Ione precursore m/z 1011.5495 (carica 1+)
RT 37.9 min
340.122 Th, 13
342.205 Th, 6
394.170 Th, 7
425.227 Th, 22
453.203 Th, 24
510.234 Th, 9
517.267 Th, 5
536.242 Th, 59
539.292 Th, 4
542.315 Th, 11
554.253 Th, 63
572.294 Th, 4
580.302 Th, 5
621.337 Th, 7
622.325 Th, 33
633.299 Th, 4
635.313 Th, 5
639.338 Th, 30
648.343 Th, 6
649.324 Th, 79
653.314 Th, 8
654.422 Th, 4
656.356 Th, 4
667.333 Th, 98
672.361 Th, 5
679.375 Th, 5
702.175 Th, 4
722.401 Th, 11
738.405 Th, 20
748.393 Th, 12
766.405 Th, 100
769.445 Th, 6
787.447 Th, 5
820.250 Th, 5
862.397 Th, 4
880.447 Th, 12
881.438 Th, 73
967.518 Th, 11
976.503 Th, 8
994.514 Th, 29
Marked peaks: 787.447 y7; 340.122 b3; 453.203 b4; 554.253 b5; 667.333 b6; 766.405 b7; 880.447 b8; 542.315 y5-NH3; 654.422 y6-H2O; 769.445 y7-H2O; 536.242 b5-H2O; 649.324 b6-H2O; 748.393 b7-H2O; 639.338 a6; 738.405 a7; 994.514 p-NH3
Matches:
#1 SHDLTLVNL: 0.99
Elemental formula: C44H74N12O15; Theoretical neutral mass: 1010.5397 Da; Bond coverage: 7 of 8; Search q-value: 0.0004; From protein: Endonuclease/exonuclease/phosphatase family domain-containing protein 1 (EEPD1, Q7L9B9); Position in protein: 395-403; Precursor neutral mass: 1010.542 Da; Residues whose order the peaks leave open: S1-H2

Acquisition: The sample was prepared from Homo sapiens. Sample details: material: pleural effusion cells; clinical group: epithelioid malignant pleural mesothelioma; extract: HLA class I peptides (W6/32 immunoprecipitation). Enzyme field: none; sample not digested. Measurements were performed with Bruker Daltonics timsTOF series as the instrument.